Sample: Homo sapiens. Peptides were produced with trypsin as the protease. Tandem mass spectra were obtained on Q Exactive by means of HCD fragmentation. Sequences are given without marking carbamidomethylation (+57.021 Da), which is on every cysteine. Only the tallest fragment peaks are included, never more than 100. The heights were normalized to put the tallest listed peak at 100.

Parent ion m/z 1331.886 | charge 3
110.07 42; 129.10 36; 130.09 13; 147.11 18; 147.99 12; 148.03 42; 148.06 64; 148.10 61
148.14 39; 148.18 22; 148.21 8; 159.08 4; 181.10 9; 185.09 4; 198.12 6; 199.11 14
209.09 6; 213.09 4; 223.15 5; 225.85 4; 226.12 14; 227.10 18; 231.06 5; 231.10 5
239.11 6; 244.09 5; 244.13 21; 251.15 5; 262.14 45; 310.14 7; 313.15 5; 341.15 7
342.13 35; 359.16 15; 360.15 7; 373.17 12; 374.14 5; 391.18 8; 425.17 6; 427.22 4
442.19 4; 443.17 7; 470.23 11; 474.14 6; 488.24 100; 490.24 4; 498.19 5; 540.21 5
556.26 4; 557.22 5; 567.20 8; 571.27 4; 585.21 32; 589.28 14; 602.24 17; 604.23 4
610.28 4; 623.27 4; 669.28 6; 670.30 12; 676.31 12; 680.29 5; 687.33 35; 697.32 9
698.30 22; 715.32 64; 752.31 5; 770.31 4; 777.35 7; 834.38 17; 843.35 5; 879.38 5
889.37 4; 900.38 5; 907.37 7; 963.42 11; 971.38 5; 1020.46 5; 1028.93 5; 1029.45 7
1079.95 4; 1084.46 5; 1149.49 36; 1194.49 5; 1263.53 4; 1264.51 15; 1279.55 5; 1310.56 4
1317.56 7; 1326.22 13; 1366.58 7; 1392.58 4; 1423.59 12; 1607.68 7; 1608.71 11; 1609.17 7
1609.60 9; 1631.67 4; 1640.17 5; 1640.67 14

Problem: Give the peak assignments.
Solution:
y1 147.11
y2 262.14
y3 391.18
y4 488.24
y5 589.28
y6 676.31
y8 834.38
y9 963.42
y11 1149.49
y12 1263.53
y29 2+ 1640.17
b2 244.13
b5 602.24
b6 715.32
b14 2+ 843.35
b17 2+ 1028.93
b20 2+ 1194.49
b28 2+ 1609.17
y1-H2O 129.10
y1-NH3 130.09
y3-H2O 373.17
y5-H2O 571.27
y12-H2O 2+ 623.27
y29-NH3 2+ 1631.67
b2-H2O 226.12
b2-NH3 227.10
b3-H2O 341.15
b3-NH3 342.13
b5-NH3 585.21
b6-H2O 697.32
b6-NH3 698.30
a6 687.33
p-CH4SO 3+ 1310.56
p-NH3 3+ 1326.22
int. GT 159.08
int. TP-H2O 181.10
int. TP 199.11
int. ET-H2O 213.09
int. HL-CO 223.15
int. DD 231.06
int. ET 231.10
int. TH 239.11
int. EN 244.09
int. HL 251.15
int. PM[Oxidation]E 374.14
int. TPED 443.17
int. PM[Oxidation]ETE 604.23
imm. H 110.07
y29 2+ isotope 1640.67

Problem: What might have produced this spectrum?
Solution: KDDENIPM[Oxidation]ETEETHLEETTESQQNGEEGTSTPEDK [99%]

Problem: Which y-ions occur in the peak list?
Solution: y1, y2, y3, y4, y5, y6, y8, y9, y11, y12 and y29.